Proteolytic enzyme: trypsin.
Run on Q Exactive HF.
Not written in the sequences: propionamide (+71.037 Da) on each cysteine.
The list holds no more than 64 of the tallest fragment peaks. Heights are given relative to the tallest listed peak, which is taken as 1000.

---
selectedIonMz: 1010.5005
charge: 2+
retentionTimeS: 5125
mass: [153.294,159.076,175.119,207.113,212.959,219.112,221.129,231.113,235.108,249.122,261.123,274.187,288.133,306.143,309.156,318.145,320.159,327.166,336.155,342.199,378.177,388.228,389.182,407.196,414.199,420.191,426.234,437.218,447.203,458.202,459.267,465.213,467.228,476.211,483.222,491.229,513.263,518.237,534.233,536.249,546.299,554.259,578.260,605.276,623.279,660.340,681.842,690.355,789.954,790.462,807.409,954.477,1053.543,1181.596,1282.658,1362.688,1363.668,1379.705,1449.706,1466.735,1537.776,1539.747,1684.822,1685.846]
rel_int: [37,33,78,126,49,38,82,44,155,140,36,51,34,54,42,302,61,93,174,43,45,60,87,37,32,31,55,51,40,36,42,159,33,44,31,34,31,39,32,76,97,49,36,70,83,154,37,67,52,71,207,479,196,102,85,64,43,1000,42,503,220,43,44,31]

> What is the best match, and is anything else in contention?
#1 SFTFASPTQVFFNSANVR	0.99

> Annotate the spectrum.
{"internal AS": 159.076, "y1": 175.119, "a2": 207.113, "internal FA": 219.112, "internal FT-28": 221.129, "internal FT-18": 231.113, "b2": 235.108, "internal FT": 249.122, "y2": 274.187, "internal FAS-18": 288.133, "internal FAS": 306.143, "internal PTQ-18": 309.156, "b3-18": 318.145, "internal TFA": 320.159, "internal PTQ": 327.166, "b3": 336.155, "y3": 388.228, "internal SPTQ": 414.199, "internal PTQV": 426.234, "y4": 459.267, "b4-18": 465.213, "internal FTFA": 467.228, "b4": 483.222, "b5-18": 536.249, "y5": 546.299, "b5": 554.259, "b6-18": 623.279, "y6": 660.340, "y12-17(2+)": 681.842, "y12(2+)": 690.355, "y7": 807.409, "y8": 954.477, "y9": 1053.543, "y10": 1181.596, "y11": 1282.658, "y12-17": 1362.688, "y12": 1379.705, "y13-17": 1449.706, "y13": 1466.735, "y14": 1537.776}